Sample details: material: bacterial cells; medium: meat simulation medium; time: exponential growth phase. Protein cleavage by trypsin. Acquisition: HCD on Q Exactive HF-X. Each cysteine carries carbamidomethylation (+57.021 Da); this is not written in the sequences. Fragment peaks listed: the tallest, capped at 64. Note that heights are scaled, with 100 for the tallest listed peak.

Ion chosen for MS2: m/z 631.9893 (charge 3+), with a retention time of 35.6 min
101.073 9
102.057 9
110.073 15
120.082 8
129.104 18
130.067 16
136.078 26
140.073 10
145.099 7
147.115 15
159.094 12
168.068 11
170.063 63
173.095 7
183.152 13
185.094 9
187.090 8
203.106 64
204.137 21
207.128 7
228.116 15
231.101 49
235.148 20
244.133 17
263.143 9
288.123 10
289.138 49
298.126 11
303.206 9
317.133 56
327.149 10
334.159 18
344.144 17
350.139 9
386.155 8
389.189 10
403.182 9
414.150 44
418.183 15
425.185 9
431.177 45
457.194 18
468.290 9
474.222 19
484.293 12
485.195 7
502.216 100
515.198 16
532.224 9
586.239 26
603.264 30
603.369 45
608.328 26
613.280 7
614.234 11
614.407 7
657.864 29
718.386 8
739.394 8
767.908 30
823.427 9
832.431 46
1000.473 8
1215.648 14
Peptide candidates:
  TEEGYVSSENRPELVGK 0.99
Formula: C80H128N22O31; Precursor mass error: +18.2 ppm; Share of listed intensity explained: 30%; Neutral mass: 1892.946 Da; Stretches of unproven order: T1-E2, S7-L14
Peaks accounted for:
m/z 147.115: y_1 +K
m/z 204.137: y_2 +G
m/z 303.206: y_3 +V
m/z 1215.648: y_11
m/z 608.328: y_11^2
m/z 657.864: y_12^2 +V
m/z 739.394: y_13^2 +Y
m/z 767.908: y_14^2 +G
m/z 832.431: y_15^2 +E
m/z 231.101: b_2 +TE
m/z 129.104: y_1-H2O
m/z 823.427: y_15-H2O^2
m/z 203.106: a_2
m/z 350.139: internal EGY
m/z 102.057: Imm-E
m/z 136.078: Imm-Y